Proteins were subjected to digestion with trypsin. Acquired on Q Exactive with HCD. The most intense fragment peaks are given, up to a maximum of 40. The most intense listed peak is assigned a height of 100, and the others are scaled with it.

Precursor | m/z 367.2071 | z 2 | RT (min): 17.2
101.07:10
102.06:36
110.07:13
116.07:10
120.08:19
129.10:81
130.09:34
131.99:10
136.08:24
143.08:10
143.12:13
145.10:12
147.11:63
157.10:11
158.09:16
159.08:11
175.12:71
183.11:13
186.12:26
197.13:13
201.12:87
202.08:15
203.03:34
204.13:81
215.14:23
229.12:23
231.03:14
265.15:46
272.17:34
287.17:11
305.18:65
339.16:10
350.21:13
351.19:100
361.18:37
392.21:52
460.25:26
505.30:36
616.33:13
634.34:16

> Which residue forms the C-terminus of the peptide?
The residue is lysine (K).

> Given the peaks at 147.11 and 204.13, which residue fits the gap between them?
Observed 57.02, residue mass 57.02, matched to glycine (G).

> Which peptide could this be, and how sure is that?
VELSTGK
Estimated confidence: 0.99
Close rivals: none in contention

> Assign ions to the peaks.
147.11  y(1) +K
204.13  y(2) +G
305.18  y(3) +T
392.21  y(4) +S
505.30  y(5) +L
634.34  y(6) +E
229.12  b(2) +VE
129.10  y(1)-H2O
130.09  y(1)-NH3
186.12  y(2)-H2O
287.17  y(3)-H2O
616.33  y(6)-H2O
201.12  a(2)
102.06  imm E

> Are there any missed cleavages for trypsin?
None.